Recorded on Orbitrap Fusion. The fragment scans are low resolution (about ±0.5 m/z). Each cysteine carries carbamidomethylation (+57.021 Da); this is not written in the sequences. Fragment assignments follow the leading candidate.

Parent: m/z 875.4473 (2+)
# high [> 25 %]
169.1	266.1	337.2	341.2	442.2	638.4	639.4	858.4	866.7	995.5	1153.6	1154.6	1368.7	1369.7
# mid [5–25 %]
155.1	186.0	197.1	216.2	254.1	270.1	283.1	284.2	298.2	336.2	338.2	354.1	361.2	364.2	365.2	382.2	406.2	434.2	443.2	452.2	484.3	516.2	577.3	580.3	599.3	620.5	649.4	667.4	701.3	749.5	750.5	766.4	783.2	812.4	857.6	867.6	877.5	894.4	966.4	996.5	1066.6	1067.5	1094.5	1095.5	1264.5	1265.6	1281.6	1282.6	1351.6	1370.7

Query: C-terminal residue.
Residue: lysine (K).

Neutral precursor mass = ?
1748.880 Da. Working: subtract the proton mass 1.00728 from the m/z, then multiply by 2.

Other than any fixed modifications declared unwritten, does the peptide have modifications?
Yes, record a heavy SILAC label on K17.

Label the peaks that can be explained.
* 155.1 = y1
* 169.1 = b2-NH3
* 186.0 = b2
* 266.1 = b3-NH3
* 270.1 = y2
* 283.1 = b3
* 341.2 = y3
* 354.1 = a4
* 364.2 = b4-H2O
* 365.2 = b4-NH3
* 382.2 = b4
* 442.2 = y4
* 443.2 = y4 M+1
* 452.2 = b5-NH3
* 577.3 = y11^2
* 580.3 = b6-NH3
* 638.4 = y6
* 639.4 = y6 M+1
* 667.4 = b7-NH3
* 749.5 = y7-NH3
* 750.5 = y7-NH3 M+1
* 766.4 = y7
* 783.2 = y15^2
* 866.7 = precursor-H2O^2
* 877.5 = y8-NH3
* 894.4 = y8
* 966.4 = b10-H2O
* 995.5 = y9
* 996.5 = y9 M+1
* 1066.6 = y10
* 1067.5 = y10 M+1
* 1094.5 = b11-H2O
* 1095.5 = b11-NH3
* 1153.6 = y11
* 1154.6 = y11 M+1
* 1281.6 = y12
* 1282.6 = y12 M+1
* 1351.6 = y13-NH3
* 1368.7 = y13
* 1369.7 = y13 M+1

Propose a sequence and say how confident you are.
QGPVSQSATQQPVTADK[Label:13C(6)15N(2)]
Assignment confidence: 99%

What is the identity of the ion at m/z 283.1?
It is b3 at m/z 283.1: the first 3 residues (QGP), charge 1+.

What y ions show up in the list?
y1, y2, y3, y4, y6, y7, y8, y9, y10, y11, y12, y13 and y15.

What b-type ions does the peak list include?
b2, b3 and b4.

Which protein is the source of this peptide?
WW domain-containing adapter protein with coiled-coil (WAC, Q9BTA9), residues 487 to 503.